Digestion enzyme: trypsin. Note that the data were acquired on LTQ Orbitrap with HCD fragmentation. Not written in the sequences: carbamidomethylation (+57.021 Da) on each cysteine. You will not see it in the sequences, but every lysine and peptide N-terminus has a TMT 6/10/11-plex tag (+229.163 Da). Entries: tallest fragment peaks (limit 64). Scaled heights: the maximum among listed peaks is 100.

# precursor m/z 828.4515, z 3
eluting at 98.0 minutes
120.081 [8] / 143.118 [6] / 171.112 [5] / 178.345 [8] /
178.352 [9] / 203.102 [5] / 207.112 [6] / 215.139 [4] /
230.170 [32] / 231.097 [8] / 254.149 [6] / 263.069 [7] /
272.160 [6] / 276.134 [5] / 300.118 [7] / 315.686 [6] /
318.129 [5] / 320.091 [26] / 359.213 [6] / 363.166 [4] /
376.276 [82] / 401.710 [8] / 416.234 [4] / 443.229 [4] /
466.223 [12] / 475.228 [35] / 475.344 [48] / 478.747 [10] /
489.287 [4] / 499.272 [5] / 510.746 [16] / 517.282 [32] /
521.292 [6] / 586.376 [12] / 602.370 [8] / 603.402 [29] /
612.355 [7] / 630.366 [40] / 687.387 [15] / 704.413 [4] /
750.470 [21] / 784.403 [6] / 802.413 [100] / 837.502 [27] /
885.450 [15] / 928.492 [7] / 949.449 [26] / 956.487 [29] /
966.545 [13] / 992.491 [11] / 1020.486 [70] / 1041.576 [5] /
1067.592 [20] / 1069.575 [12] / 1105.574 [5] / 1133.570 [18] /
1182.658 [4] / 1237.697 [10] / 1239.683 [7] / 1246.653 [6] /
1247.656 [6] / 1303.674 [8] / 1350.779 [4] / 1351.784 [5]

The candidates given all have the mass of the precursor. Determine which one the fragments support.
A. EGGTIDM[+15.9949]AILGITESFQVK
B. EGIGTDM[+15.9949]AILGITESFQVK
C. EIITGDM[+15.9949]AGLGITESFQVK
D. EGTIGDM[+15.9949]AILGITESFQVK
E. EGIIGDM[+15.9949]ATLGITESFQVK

D (EGTIGDM[+15.9949]AILGITESFQVK). Counting the matched b and y ions gives 18 for A, 18 for B, 14 for C, 20 for D and 14 for E.

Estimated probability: 0.99
What each peak is:
m/z 376.276: y1
m/z 475.344: y2
m/z 603.402: y3
m/z 750.470: y4
m/z 837.502: y5
m/z 966.545: y6
m/z 1067.592: y7
m/z 1237.697: y9
m/z 1350.779: y10
m/z 359.213: b1
m/z 416.234: b2
m/z 517.282: b3
m/z 630.366: b4
m/z 687.387: b5
m/z 802.413: b6
m/z 949.449: b7
m/z 1020.486: b8
m/z 1133.570: b9
m/z 1246.653: b10
m/z 1303.674: b11
m/z 586.376: y3-NH3
m/z 499.272: b3-H2O
m/z 612.355: b4-H2O
m/z 784.403: b6-H2O
m/z 885.450: b7-CH4SO
m/z 956.487: b8-CH4SO
m/z 1069.575: b9-CH4SO
m/z 1182.658: b10-CH4SO
m/z 1239.683: b11-CH4SO
m/z 489.287: a3
m/z 602.370: a4
m/z 992.491: a8
m/z 1105.574: a9
m/z 143.118: int. IG-CO
m/z 171.112: int. IG
m/z 203.102: int. TE-CO
m/z 215.139: int. TI
m/z 231.097: int. TE
m/z 254.149: int. GTI-H2O
m/z 263.069: int. DM[+15.9949]
m/z 272.160: int. GTI
m/z 276.134: int. FQ
m/z 300.118: int. TES-H2O
m/z 318.129: int. TES
m/z 320.091: int. GDM[+15.9949]
m/z 363.166: int. SFQ
m/z 120.081: F immonium
m/z 230.170: whole tag
m/z 1247.656: b10 isotope
m/z 1351.784: y10 isotope